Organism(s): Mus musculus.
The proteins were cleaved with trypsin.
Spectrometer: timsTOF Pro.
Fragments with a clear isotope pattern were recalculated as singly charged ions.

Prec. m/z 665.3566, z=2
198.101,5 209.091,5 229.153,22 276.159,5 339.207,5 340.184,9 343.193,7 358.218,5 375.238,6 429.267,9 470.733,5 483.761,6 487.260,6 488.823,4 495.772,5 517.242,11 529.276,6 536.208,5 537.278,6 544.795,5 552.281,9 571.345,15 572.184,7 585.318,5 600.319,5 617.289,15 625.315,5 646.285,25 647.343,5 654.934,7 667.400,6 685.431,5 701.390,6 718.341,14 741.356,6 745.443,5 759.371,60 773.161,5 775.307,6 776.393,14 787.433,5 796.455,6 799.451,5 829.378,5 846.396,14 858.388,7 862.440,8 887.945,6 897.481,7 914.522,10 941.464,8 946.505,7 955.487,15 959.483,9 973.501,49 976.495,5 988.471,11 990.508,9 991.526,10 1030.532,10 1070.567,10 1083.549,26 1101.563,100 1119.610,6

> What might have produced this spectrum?
AALC[Carbamidomethyl]TELK[hydroxyisobutyryl]QPL
Estimated probability: 90%
Not ruled out: none

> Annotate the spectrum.
1101.56: b9
759.37: b7
973.50: b8
1083.55: b9-H2O
646.29: b6
229.15: y2
955.49: b8-H2O
571.35: y4
517.24: b5
914.52: y7
340.18: y3-NH3
897.48: y7-NH3
796.46: y6-NH3
667.40: y5-NH3
741.36: b7-H2O
487.26: b8++
585.32: y9-H2O++

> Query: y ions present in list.
y2, y4 and y7.

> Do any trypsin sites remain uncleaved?
No, none.

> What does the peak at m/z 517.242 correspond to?
The annotation at m/z 517.242 is b5, which stands for the first 5 residues (AALCT), charge 1+.